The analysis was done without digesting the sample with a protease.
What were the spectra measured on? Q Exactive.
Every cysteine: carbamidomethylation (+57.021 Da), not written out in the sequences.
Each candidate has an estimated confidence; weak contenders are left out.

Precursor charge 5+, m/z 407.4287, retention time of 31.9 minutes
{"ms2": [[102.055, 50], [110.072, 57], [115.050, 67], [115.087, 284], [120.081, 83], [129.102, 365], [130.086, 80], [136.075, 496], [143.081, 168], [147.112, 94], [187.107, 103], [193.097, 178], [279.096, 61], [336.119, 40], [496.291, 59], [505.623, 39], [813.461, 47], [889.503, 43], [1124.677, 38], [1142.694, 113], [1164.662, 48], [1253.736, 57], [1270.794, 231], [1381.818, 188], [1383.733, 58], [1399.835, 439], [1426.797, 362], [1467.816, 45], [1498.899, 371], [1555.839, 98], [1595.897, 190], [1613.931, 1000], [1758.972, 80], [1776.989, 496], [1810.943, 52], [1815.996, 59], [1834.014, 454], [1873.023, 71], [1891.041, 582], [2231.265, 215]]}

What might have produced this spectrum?
AAGGYDVEKNNSRIKLGLK - near certain, 99%

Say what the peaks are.
- 102.055: immonium E
- 115.050: int GG
- 115.087: a2
- 129.102: y1-H2O
- 130.086: y1-NH3
- 136.075: immonium Y
- 143.081: b2
- 147.112: y1
- 279.096: int YD
- 336.119: int GYD
- 1124.677: y10-H2O
- 1142.694: y10
- 1270.794: y11
- 1381.818: y12-H2O
- 1399.835: y12
- 1498.899: y13
- 1613.931: y14
- 1758.972: y15-H2O
- 1776.989: y15
- 1815.996: y16-H2O
- 1834.014: y16
- 1873.023: y17-H2O
- 1891.041: y17

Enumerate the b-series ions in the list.
b2.

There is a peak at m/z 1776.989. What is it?
What appears at m/z 1776.989 is y15, namely the last 15 residues (YDVEKNNSRIKLGLK), charge 1+.

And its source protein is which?
Histone H1.5 (H1-5, P43276), residues 67 to 85; number of other genes with the same peptide: 1.